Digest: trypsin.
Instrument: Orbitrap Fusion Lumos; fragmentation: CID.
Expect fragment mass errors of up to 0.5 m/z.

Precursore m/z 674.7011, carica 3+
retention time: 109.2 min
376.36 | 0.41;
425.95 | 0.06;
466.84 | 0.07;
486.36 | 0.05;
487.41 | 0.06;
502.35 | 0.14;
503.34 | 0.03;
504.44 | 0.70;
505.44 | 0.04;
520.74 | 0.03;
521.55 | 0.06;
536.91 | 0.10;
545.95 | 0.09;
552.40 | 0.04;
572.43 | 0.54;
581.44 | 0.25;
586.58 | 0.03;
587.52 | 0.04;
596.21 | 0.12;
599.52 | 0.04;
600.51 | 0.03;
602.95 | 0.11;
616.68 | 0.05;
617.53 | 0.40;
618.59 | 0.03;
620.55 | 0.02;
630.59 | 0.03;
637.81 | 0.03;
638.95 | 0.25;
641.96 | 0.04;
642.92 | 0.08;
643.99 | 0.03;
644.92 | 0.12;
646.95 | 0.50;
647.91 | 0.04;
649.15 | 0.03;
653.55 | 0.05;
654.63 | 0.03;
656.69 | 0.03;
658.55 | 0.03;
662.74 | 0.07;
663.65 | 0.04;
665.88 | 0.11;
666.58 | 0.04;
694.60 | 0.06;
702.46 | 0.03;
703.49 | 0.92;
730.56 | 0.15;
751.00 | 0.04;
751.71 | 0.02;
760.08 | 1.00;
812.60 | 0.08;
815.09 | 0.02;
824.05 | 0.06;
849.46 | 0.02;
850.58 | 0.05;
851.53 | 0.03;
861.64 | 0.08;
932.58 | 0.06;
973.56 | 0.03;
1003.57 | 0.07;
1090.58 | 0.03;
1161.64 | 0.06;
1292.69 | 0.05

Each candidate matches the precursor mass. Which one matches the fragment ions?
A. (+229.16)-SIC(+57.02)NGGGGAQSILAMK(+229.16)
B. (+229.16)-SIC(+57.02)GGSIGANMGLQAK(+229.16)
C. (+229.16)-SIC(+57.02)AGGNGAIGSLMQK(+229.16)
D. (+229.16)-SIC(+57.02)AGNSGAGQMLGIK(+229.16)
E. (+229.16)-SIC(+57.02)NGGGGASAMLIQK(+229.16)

Candidate E.

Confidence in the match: 0.99
Identified fragments: 376.36 = y1, 504.44 = y2, 617.53 = y3, 730.56 = y4, 861.64 = y5, 602.95 = y10^2, 1003.57 = b9, 502.35 = b9^2, 1090.58 = b10, 1161.64 = b11, 581.44 = b11^2, 1292.69 = b12, 646.95 = b12^2, 703.49 = b13^2, 760.08 = b14^2, 824.05 = b15^2, 486.36 = y2-H2O, 487.41 = y2-NH3, 599.52 = y3-H2O, 751.00 = b14-H2O^2, 536.91 = b10-H2O^2 or y8-H2O^2, 545.95 = y8^2 or b10^2, 572.43 = b3-H2O or b11-H2O^2, 505.44 = y2 M+1, 618.59 = y3 M+1